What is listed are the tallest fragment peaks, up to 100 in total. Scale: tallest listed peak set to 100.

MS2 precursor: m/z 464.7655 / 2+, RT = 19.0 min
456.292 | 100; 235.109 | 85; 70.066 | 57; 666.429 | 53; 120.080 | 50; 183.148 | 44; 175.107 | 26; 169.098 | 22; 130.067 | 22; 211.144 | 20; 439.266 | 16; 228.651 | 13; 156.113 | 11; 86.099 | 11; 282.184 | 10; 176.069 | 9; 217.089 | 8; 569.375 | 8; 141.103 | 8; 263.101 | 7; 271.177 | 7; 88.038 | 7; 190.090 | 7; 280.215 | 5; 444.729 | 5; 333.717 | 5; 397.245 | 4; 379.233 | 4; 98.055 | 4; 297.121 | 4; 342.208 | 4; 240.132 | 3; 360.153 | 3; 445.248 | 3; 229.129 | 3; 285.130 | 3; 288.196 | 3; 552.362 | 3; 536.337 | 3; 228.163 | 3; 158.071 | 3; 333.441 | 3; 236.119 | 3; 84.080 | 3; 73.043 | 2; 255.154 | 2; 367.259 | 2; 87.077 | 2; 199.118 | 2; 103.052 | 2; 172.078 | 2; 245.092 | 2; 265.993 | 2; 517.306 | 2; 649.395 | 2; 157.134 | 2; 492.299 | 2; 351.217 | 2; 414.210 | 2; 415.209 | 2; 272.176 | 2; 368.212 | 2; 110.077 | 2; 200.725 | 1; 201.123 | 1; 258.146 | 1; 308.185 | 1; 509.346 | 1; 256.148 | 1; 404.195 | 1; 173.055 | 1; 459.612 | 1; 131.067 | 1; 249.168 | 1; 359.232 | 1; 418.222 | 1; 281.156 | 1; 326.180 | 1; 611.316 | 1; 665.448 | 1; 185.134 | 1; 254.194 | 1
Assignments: 456.292 (y4) | 228.651 (y4^2) | 569.375 (y5 +L) | 666.429 (y6 +P) | 333.717 (y6^2) | 263.101 (b2 +DF) | 360.153 (b3 +P) | 271.177 (y2-NH3) | 342.208 (y3-NH3) | 439.266 (y4-NH3) | 649.395 (y6-NH3) | 245.092 (b2-H2O) | 88.038 (a1) | 235.109 (a2) | 141.103 (int PA-CO) | 169.098 (int PA) | 183.148 (int PL-CO) | 211.144 (int PL) | 282.184 (int LPA) | 379.233 (int PLPA) | 70.066 (imm P) | 86.099 (imm L/I) | 120.080 (imm F) | 272.176 (y2-NH3 iso1)
Call: DFPLPAIR, almost certain, 99%
Mods: none
Formula: C44H69N11O11
Theoretical neutral mass: 927.5178 Da
Cleavages seen: 3 of 7
Species: Apis mellifera
Measured neutral mass: 927.516 Da
Cleavage: one end was not made by the enzyme

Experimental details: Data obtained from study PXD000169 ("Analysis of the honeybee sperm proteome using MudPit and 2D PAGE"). Sample organism: Apis mellifera. Sample conditions: material: sperm; time: adult male, 2-3 weeks after emergence; method: MudPIT, strong cation exchange then C18, Agilent QTOF. Digestion of the proteins employed trypsin.